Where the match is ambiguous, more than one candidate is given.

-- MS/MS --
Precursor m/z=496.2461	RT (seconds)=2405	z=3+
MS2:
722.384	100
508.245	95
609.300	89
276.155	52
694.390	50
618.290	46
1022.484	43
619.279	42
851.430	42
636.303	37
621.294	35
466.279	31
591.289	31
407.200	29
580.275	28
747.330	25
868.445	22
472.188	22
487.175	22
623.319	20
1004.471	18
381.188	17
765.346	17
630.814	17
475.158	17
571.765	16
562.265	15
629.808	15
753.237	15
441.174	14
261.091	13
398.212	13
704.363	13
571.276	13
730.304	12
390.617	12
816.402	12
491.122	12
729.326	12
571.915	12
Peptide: DIVHSGLEQTMEK [99%]
Error: +2.1 ppm; Explained intensity: 74%; Bond coverage: 9 of 12; Measured neutral mass: 1485.716 Da; Order not shown by the fragments: D1-I2, S5-G6, E12-K13
Annotation:
b7: 722.384
y4: 508.245
b6: 609.300
y2: 276.155
a7: 694.390
y5-H2O: 618.290
y9: 1022.484
y5-NH3: 619.279
b8: 851.430
y5: 636.303
y11-NH3++: 621.294
b6-H2O: 591.289
y3: 407.200
y10++: 580.275
y6-H2O: 747.330
y9-H2O: 1004.471
int(VHSG): 381.188
y6: 765.346
y10-NH3++: 571.765
y11++: 629.808
int(ME): 261.091
y10-H2O++: 571.276

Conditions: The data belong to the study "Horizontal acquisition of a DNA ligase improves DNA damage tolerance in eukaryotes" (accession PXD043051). Organism of origin: Adineta vaga. Sample details: material: whole animal soluble protein extract. Digested with trypsin. Instrument for these spectra: timsTOF Pro.